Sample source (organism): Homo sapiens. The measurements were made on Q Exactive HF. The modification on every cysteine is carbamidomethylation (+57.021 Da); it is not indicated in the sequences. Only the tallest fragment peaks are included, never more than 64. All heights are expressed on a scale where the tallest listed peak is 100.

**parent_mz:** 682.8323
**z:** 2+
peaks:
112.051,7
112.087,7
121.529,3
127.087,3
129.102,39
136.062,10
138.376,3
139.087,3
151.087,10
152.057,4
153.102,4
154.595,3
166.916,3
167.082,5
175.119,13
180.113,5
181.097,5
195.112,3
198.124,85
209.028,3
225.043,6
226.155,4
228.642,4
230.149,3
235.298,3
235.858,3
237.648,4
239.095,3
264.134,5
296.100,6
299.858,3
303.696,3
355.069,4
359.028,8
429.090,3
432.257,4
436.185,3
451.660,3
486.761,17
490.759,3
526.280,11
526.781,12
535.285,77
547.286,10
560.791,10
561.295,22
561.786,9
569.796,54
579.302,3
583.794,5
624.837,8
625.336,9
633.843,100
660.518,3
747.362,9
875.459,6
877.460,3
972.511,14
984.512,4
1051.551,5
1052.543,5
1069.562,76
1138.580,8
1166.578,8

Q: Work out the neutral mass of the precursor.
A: 1363.650 Da. Working: subtract the proton mass 1.00728 from the m/z, then multiply by 2.

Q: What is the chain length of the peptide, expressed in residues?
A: 11 residues long.

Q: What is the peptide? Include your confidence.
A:
#1 KS(+79.97)PPKADEKER 99%

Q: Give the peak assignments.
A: 112.087 imm(R-NH3), 175.119 y1, 195.112 PP internal, 198.124 b2-H3PO4, 226.155 PK internal, 296.100 b2, 432.257 y3, 486.761 y8++, 526.280 y9-H2O++, 526.781 y9-H2O++ M+1, 535.285 y9++, 561.295 y4, 569.796 y10-H3PO4++, 633.843 p-H3PO4++, 747.362 y6, 875.459 y7, 972.511 y8, 1051.551 y9-H2O, 1052.543 y9-NH3, 1069.562 y9, 1138.580 y10-H3PO4

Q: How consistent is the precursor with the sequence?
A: The theoretical m/z is 682.8321, which gives an error of +0.3 ppm.

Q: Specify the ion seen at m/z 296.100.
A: The peak at m/z 296.100 is assigned to b2, which represents the first 2 residues (KS), charge 1+.